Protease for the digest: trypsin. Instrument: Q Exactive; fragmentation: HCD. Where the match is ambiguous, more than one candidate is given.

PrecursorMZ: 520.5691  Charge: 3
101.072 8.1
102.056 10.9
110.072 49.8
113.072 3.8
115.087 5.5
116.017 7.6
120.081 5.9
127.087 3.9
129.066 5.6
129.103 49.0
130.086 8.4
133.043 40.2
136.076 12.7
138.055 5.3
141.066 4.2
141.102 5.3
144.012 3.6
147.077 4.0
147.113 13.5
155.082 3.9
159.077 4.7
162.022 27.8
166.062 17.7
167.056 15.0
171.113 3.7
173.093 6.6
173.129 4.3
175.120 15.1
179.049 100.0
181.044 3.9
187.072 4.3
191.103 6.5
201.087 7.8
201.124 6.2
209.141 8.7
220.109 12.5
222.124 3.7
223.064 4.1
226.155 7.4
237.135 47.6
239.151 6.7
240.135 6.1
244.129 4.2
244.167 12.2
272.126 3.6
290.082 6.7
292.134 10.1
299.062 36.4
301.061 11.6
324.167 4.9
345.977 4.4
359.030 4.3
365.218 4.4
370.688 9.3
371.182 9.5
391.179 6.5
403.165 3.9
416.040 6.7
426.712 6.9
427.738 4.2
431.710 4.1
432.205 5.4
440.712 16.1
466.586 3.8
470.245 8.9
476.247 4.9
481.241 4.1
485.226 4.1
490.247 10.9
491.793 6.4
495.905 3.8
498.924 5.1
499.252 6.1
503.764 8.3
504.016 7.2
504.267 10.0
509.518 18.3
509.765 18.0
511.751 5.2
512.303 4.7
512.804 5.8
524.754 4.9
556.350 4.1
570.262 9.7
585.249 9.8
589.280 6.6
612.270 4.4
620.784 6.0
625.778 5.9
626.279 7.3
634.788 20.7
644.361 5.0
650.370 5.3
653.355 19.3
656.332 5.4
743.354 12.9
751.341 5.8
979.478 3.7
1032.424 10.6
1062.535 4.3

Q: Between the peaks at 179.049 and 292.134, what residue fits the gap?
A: The gap is 113.085, which matches leucine or isoleucine (L/I), residue mass 113.084.

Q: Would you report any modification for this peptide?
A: Yes, record carbamidomethylation on C10 and carbamidomethylation on C13.

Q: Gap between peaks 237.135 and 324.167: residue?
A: A difference of 87.032 is observed; it matches serine (S), residue mass 87.032.

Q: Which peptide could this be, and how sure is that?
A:
- VHSQGPHHVC[Carbamidomethyl]ELC[Carbamidomethyl] | 99%

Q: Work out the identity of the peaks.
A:
179.049  y1
110.072  imm(H)
237.135  b2
133.043  imm(C(cam))
634.788  b11^2
440.712  b8^2
743.354  b7
102.056  imm(E)
490.247  b9^2
292.134  y2
570.262  b10^2
209.141  a2
101.072  imm(Q)
626.279  b11-NH3^2
589.280  b6-NH3
625.778  b11-H2O^2
432.205  b8-NH3^2
324.167  b3
481.241  b9-H2O^2
431.710  b8-H2O^2
403.165  y3-H2O
979.478  b9